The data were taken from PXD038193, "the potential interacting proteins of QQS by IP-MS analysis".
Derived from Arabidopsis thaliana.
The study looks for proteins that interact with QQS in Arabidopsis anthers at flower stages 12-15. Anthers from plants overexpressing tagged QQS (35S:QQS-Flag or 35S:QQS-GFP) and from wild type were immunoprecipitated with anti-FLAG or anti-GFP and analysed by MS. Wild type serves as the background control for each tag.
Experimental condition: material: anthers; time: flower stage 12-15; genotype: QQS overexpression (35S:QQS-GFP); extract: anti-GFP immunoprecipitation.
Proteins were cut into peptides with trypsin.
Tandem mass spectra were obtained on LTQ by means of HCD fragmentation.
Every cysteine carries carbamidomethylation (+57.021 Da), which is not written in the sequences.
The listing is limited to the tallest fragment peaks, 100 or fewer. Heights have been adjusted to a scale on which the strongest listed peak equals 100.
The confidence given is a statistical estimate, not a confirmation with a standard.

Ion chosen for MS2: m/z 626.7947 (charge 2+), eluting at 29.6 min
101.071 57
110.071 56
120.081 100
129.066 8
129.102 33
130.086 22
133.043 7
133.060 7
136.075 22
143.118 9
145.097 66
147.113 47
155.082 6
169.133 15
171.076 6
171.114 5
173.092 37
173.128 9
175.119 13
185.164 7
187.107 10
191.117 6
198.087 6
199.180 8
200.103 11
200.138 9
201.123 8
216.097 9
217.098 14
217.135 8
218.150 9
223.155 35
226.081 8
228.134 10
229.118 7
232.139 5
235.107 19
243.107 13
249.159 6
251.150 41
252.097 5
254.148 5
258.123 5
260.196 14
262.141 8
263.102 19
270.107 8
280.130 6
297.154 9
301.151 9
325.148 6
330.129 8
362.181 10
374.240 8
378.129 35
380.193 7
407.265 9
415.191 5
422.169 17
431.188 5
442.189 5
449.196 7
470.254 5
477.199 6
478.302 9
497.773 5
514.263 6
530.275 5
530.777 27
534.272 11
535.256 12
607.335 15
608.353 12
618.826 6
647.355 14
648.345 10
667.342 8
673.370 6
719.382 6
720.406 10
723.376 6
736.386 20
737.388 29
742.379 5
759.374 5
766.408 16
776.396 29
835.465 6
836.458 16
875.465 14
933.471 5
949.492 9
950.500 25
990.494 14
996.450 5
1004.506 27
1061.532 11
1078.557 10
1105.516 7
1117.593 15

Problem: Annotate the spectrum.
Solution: 147.11 is y1 | 218.15 is y2 | 374.24 is y4 | 534.27 is y5 | 647.36 is y6 | 776.40 is y7 | 875.47 is y8 | 990.49 is y9 | 1105.52 is y10 | 263.10 is b2 | 378.13 is b3 | 477.20 is b4 | 129.10 is y1-H2O | 130.09 is y1-NH3 | 200.14 is y2-H2O | 201.12 is y2-NH3 | 759.37 is y7-NH3 | 380.19 is y7-NH3++ | 235.11 is a2 | 228.13 is int GVA | 330.13 is int DDV | 120.08 is Imm-F | 133.04 is Imm-C(cam)

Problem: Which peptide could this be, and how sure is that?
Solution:
#1 FDDVELCGVAK (confidence 99%)
Probable second peptide in the scan: TAQNVEEAFIK (2+, m/z 625.33): 173.09 is b2 | 260.20 is y2 | 301.15 is b3 | 407.27 is y3 | 415.19 is b4 | 478.30 is y4 | 514.26 is b5 | 736.39 is y6 | 949.49 is y8